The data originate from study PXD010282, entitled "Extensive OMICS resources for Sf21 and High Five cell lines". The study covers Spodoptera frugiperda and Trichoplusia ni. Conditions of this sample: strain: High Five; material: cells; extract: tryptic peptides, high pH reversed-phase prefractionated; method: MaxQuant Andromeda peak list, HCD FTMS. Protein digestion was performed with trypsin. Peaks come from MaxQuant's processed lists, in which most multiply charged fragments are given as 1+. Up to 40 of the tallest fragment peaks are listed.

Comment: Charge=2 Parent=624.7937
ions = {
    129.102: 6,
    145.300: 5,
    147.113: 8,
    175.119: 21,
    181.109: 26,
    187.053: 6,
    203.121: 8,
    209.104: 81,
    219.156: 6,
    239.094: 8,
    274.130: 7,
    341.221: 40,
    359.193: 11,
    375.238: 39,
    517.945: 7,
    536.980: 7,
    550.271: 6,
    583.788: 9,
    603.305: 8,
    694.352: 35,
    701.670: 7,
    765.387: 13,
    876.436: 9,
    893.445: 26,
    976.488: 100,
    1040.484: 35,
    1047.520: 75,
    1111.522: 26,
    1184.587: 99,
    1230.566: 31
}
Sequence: HAM[Oxidation]QAFGDSLR, 0.99
Modified residues: oxidation on M3 | Intensity explained: 62% | Cleavages seen: 7 of 10 | Neutral mass: 1247.573 Da | Order taken from the database: F6-D8, S9-L10
Fragment annotation: 175.119 y1+ +R, 375.238 y3+ +SL, 694.352 y6+ +FGD, 765.387 y7+ +A, 893.445 y8+ +Q, 1040.484 y9+ +M[Oxidation], 1111.522 y10+ +A, 209.104 b2+ +HA, 976.488 y9-CH4SO+, 1047.520 y10-CH4SO+, 181.109 a2+